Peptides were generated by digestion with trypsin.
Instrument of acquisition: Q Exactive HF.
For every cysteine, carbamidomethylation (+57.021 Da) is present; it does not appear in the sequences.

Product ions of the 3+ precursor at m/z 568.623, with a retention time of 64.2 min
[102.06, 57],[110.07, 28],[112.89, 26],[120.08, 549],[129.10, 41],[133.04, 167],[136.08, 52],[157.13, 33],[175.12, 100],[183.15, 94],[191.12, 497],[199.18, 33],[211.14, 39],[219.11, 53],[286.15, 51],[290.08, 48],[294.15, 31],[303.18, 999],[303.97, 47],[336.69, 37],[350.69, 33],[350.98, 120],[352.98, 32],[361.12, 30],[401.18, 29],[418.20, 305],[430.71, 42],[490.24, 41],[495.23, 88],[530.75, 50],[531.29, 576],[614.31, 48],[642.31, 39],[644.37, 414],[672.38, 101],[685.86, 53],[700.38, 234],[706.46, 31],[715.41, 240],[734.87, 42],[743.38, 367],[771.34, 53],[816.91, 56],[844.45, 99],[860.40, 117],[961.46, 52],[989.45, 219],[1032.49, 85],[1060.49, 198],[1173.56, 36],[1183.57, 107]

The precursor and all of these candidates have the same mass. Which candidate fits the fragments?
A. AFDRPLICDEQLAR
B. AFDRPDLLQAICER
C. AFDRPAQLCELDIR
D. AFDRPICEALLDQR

D, i.e. AFDRPICEALLDQR. How many b and y ions match? 9 for A, 7 for B, 7 for C and 22 for D.

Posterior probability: 99%
Matched peaks: 303.18 is y2; 531.29 is y4; 120.08 is imm F; 191.12 is a2; 644.37 is y5; 743.38 is y12++; 418.20 is y3; 715.41 is y6; 700.38 is b6; 989.45 is b8; 1060.49 is b9; 133.04 is imm C(cam); 860.40 is b7; 672.38 is a6; 175.12 is y1; 844.45 is y7; 183.15 is int(PI-CO); 495.23 is b8++; 1032.49 is a9; 102.06 is imm E; 816.91 is y13++; 685.86 is y11++; 219.11 is b2; 961.46 is a8; 286.15 is y2-NH3; 530.75 is b9++; 290.08 is int(CE); 734.87 is y12-NH3++; 430.71 is b7++; 490.24 is b4; 211.14 is int(PI); 1173.56 is b10; 350.69 is b6++; 294.15 is b5++; 361.12 is int(CEA); 401.18 is y3-NH3